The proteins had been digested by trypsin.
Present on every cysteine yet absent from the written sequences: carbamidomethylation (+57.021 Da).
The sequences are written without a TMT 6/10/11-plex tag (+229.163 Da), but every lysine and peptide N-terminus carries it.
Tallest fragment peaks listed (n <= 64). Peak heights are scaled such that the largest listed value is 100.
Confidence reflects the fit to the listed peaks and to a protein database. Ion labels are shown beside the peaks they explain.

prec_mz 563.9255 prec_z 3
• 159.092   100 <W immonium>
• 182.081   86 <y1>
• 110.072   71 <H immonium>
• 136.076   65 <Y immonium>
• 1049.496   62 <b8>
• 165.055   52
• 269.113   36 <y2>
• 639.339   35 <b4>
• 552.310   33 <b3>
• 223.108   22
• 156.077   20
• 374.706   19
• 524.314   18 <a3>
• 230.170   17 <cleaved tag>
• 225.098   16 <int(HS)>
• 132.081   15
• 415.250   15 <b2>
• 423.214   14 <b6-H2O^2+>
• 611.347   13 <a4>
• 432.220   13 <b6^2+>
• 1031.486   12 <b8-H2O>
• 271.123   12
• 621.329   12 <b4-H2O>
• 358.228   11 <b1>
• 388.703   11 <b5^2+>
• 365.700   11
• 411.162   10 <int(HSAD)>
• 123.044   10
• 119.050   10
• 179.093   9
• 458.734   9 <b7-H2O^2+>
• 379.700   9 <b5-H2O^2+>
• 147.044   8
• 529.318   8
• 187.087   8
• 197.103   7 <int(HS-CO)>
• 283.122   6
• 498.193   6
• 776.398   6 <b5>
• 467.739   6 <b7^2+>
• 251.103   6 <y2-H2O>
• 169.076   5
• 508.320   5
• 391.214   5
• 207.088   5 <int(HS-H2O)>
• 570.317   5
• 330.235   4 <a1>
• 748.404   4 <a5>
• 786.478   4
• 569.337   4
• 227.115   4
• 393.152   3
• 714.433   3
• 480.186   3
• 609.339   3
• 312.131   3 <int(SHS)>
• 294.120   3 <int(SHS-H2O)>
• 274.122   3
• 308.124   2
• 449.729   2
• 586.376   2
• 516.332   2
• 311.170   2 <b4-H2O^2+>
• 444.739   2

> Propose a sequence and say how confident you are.
QGHSHSADWWSY (confident, 99%)

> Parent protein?
Ribosomal protein S6 kinase alpha-1 (RPS6KA1, Q15418), residues 237 to 248.

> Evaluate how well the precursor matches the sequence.
Against the calculated m/z of 563.9251, the error is +0.7 ppm.

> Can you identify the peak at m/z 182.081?
m/z: 182.081 | Ion: y1 | Description: the last residue (Y), charge 1+